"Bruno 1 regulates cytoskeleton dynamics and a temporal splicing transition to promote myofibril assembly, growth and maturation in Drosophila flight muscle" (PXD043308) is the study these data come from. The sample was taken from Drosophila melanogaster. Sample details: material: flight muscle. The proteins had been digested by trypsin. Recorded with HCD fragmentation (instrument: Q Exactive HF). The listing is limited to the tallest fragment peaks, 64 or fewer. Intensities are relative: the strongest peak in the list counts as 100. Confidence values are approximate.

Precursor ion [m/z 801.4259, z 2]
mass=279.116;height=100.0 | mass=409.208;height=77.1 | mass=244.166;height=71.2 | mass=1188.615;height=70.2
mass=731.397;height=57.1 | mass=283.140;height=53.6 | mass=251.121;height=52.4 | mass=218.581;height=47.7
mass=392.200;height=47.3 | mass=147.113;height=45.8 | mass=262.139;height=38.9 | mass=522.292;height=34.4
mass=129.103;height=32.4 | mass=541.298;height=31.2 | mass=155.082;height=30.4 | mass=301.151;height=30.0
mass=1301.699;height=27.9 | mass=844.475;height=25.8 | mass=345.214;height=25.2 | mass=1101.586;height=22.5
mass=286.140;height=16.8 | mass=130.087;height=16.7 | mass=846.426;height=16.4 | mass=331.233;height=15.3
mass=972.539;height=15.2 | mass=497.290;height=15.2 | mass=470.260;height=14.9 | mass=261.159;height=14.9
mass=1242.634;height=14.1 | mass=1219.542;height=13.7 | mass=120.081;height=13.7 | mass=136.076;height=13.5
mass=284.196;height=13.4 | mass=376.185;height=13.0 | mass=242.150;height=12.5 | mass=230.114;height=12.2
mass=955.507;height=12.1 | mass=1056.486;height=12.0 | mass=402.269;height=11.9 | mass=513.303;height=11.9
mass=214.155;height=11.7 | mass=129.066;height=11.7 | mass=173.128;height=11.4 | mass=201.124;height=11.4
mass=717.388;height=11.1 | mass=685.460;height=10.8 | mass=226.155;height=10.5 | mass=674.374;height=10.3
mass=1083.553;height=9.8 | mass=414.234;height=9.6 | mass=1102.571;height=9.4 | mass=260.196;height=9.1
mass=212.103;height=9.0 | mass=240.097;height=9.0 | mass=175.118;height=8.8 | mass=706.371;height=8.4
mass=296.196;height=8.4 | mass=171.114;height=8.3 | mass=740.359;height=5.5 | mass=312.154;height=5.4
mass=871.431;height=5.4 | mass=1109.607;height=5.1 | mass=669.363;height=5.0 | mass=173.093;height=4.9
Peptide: ATQLSEQLGSELTPK
P(correct): 99%
Modified residues: none; Chemical formula: C68H116N18O26; Calculated monoisotopic mass: 1600.8308 Da; Bonds covered: 11 of 14; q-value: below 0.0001; Observed mass: 1600.837 Da
Ion assignments:
y1-H2O: 129.103
y1-NH3: 130.087
y1: 147.113
b2-H2O: 155.082
b2: 173.093
y2-H2O: 226.155
y2: 244.166
b3-H2O: 283.140
b3: 301.151
y3: 345.214
b4: 414.234
y6: 674.374
y13-H2O^2: 706.371
y7: 731.397
b7-H2O: 740.359
y8: 844.475
y9-NH3: 955.507
y9: 972.539
y10: 1101.586
y11: 1188.615
y12: 1301.699